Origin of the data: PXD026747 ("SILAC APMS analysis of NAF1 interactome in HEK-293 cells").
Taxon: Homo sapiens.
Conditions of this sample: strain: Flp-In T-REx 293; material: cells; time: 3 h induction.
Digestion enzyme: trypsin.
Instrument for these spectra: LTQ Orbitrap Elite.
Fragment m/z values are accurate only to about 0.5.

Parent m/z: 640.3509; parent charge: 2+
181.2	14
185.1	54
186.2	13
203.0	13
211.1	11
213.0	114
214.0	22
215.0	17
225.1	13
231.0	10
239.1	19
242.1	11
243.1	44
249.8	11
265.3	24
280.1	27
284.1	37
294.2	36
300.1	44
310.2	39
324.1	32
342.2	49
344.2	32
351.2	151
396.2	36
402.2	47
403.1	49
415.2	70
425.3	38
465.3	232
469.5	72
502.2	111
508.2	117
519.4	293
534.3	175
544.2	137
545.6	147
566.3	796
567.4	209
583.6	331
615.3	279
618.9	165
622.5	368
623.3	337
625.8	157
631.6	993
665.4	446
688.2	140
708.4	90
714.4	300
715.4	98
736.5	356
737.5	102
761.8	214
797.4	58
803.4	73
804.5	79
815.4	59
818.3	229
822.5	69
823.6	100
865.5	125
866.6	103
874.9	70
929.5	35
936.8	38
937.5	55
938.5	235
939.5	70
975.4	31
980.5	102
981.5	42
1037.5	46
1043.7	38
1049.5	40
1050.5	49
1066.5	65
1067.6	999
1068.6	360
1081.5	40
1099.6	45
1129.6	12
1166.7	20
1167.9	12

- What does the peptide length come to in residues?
  The peptide has 12 residues.

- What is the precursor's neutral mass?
  1278.687 Da, found by subtracting 1.00728 from the m/z and multiplying the difference by 2.

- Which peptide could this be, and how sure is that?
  {"LVSDEAVTNGLR[Label:13C(6)]": "confident"}

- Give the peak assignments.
  181.2 y1; 294.2 y2; 300.1 b3; 351.2 y3; 415.2 b4; 465.3 y4; 534.3 y10^2+; 544.2 b5; 566.3 y5; 567.4 y5 iso1; 583.6 y11^2+; 615.3 b6; 631.6 precursor-18^2+; 665.4 y6; 714.4 b7; 715.4 b7 iso1; 736.5 y7; 737.5 y7 iso1; 797.4 b8-18; 815.4 b8; 865.5 y8; 929.5 b9; 980.5 y9; 981.5 y9 iso1; 1049.5 y10-18; 1050.5 y10-17; 1067.6 y10; 1068.6 y10 iso1; 1081.5 b11-18; 1099.6 b11

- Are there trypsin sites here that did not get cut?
  Missed sites: 0.

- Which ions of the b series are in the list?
  b3, b4, b5, b6, b7, b8, b9 and b11.